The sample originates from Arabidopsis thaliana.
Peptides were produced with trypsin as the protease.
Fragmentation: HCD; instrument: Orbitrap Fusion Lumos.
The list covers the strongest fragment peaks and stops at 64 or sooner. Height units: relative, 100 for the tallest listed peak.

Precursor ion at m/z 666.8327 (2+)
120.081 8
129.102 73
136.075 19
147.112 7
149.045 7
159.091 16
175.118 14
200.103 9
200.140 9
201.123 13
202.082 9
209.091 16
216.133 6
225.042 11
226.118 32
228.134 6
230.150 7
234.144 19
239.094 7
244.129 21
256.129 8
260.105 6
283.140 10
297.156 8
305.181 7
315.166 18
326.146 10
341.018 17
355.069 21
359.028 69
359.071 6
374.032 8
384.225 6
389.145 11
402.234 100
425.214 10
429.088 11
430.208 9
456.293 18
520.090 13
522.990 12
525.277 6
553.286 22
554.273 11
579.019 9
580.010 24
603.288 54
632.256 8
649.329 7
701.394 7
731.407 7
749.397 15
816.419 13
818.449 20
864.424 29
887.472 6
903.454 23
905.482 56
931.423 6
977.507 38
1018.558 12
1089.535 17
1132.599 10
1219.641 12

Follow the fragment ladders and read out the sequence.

Precursor neutral mass is 1331.651 Da (m/z 666.8327, charge state 2+).

From a start of water plus a proton (19.018), the y ions read from the C-terminal end:
y1 147.112: +128.094 = K
y2 234.144: +87.032 = S
y3 305.181: +71.037 = A
y4 402.234: +97.053 = P
y6 701.394: +299.160 = a gap that may be L/I + W (this step gives no order)
y7 816.419: +115.025 = D
y8 903.454: +87.035 = S
y9 1089.535: +186.081 = W
From the final y ion to the full peptide (MH+): 243.12 = a gap that may be D + K, or R + S (this step gives no order)

Starting from a proton (1.007), the b series reads from the N-terminus:
b2 244.129: +243.122 = a gap that may be D + K, or R + S (this step gives no order)
b3 430.208: +186.079 = W
b ion 931.423: +501.215 = an unassigned stretch

What the steps support is <gap 243.122>WSD<gap 299.160>PASK; they leave the rest open.

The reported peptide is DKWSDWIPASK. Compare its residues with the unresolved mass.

243.122: DK, 243.122 by calculation
299.160: WI, 299.163 by calculation
Whole peptide: calculated 1331.651 Da, measured 1331.651.

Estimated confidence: high, 99%
Interpreted peaks: 129.102 y1-18, 147.112 y1, 159.091 imm. W, 216.133 a2, 226.118 b2-18, 234.144 y2, 244.129 b2, 256.129 int. PAS, 305.181 y3, 384.225 y4-18, 389.145 int. WSD, 402.234 y4, 430.208 b3, 701.394 y6, 816.419 y7, 903.454 y8, 931.423 b7, 1089.535 y9
Likely interfering peptide: ISNLSSQFPALR (2+, m/z 666.87): 175.118 y1, 201.123 b2, 315.166 b3, 456.293 y4, 818.449 y7, 905.482 y8, 1018.558 y9, 1219.641 y11